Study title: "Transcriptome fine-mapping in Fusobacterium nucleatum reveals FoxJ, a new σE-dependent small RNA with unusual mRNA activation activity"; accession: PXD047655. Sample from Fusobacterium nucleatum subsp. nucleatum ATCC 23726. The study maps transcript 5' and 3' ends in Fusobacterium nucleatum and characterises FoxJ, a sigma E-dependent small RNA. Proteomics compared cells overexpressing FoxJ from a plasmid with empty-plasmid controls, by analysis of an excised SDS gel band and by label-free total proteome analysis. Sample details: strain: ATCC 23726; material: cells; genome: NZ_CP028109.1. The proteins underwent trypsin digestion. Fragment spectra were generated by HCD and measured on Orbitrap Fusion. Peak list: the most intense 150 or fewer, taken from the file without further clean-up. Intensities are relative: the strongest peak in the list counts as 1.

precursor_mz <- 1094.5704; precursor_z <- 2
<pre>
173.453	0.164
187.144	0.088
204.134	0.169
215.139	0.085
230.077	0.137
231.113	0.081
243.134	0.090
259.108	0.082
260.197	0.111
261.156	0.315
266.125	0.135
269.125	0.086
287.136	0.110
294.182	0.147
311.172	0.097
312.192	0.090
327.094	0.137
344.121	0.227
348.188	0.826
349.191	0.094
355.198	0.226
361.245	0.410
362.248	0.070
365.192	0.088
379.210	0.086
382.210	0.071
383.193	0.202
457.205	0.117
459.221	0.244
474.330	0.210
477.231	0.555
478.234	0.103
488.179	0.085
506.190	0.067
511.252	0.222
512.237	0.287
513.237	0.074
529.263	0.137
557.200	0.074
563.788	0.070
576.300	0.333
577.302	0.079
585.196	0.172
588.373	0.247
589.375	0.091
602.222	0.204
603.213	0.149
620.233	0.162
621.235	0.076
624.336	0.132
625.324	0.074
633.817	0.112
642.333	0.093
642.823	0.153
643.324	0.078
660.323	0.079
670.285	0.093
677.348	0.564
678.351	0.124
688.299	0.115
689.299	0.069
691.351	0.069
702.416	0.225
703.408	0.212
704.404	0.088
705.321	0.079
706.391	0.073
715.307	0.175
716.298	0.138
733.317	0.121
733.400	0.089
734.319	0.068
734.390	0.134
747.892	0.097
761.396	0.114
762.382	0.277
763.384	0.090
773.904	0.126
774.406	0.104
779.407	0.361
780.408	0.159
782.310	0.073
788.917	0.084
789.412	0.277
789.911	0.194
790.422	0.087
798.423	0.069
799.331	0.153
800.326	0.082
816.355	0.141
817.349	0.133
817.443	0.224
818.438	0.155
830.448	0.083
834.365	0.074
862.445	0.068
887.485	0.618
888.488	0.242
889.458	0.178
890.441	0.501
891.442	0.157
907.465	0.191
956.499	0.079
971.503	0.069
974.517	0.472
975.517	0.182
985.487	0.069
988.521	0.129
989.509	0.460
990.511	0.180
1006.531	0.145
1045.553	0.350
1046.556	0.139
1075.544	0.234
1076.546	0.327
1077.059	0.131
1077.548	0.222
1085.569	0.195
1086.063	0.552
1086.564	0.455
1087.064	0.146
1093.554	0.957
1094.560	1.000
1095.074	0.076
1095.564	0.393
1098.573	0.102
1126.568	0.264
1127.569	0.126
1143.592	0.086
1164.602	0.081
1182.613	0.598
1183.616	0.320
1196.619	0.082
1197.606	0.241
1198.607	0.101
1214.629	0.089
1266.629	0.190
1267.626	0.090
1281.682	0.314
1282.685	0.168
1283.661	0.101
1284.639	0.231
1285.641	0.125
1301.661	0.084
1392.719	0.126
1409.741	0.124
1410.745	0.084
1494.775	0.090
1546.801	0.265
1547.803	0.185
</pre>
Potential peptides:
1. QGTLEIHQVHASPITVESGGK: confident
Elemental formula: C94H154N28O32
Theoretical neutral mass: 2187.1284 Da
Bond coverage: 15 of 20
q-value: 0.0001
Species: Fusobacterium nucleatum
Order not shown by the fragments: Q1-T3, L4-E5, P13-I14, G20-K21
Matched peaks:
ion	m/z
y2	204.134
y3	261.156
y4	348.188
y5	477.231
y6	576.300
y7	677.348
y9	887.485
y10	974.517
y11	1045.553
y12	1182.613
y13	1281.682
y14	1409.741
y15	1546.801
y15(2+)	773.904
y16(2+)	830.448
b3	287.136
b5	529.263
b7	779.407
b8	907.465
b9	1006.531
b10	1143.592
b11	1214.629
b12	1301.661
y5-H2O	459.221
y7-NH3	660.323
y10-H2O	956.499
y12-H2O	1164.602
y14-NH3	1392.719
b3-H2O	269.125
b4-H2O	382.210
b4-NH3	383.193
b5-H2O	511.252
b5-NH3	512.237
b6-H2O	624.336
b6-NH3	625.324
b7-H2O	761.396
b7-NH3	762.382
b8-H2O	889.458
b8-NH3	890.441
b9-H2O	988.521
b9-NH3	989.509
b10-NH3	1126.568
b10-NH3(2+)	563.788
b11-H2O	1196.619
b11-NH3	1197.606
b12-H2O	1283.661
b12-NH3	1284.639
b12-H2O(2+)	642.333
b12-NH3(2+)	642.823
b13-NH3(2+)	691.351
b14-NH3	1494.775
b14-NH3(2+)	747.892
precursor-H2O(2+)	1085.569
precursor-NH3(2+)	1086.063
internal-TL-CO	187.144
internal-TL	215.139
internal-LE	243.134
internal-HQ	266.125
internal-PIT-H2O	294.182
internal-PIT	312.192
internal-HQV	365.192
internal-IHQ	379.210
y4 iso1	349.191
y5 iso1	478.234
b5-NH3 iso1	513.237
y6 iso1	577.302
b12-NH3(2+) iso1	643.324
y7 iso1	678.351
b7-NH3 iso1	763.384
y15(2+) iso1	774.406
b7 iso1	780.408
y9 iso1	888.488
b8-NH3 iso1	891.442
y10 iso1	975.517
b9-NH3 iso1	990.511
y11 iso1	1046.556
precursor-NH3(2+) iso1	1086.564
precursor-NH3(2+) iso2	1087.064
b10-NH3 iso1	1127.569
y12 iso1	1183.616
b11-NH3 iso1	1198.607
y13 iso1	1282.685
b12-NH3 iso1	1285.641
y14 iso1	1410.745
y15 iso1	1547.803